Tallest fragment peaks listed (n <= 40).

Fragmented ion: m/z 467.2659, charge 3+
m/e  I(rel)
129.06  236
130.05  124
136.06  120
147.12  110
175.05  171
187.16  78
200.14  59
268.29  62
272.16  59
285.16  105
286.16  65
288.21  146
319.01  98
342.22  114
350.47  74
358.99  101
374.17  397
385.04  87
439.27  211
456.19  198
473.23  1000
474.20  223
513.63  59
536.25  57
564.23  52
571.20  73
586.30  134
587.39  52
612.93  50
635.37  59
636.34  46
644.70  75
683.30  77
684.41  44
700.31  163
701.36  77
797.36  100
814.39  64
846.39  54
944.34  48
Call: KGK(carb)VPM(ox)NIVAQR - 85%
Chemical formula: C59H106N20O17S
Theoretical neutral mass: 1398.7766 Da
Error: -0.5 ppm
Explained intensity: 57%
Backbone bonds with an ion: 5 of 11
Neutral mass: 1398.776 Da
Peak assignments: y1 = 175.05; y2-H2O = 285.16; y3 = 374.17; b4-NH3 = 439.27; b4 = 456.19; y4 = 473.23; y4 isotope = 474.20; b5-NH3 = 536.25; y5 = 586.30; y5 isotope = 587.39; y6 or b6 = 700.31; b7-NH3 = 797.36; b7 = 814.39; y8 = 944.34

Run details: Digestion of the proteins employed trypsin. Fragmentation was carried out by HCD, with Orbitrap Fusion as the instrument. Fragment m/z values are accurate only to about 0.5.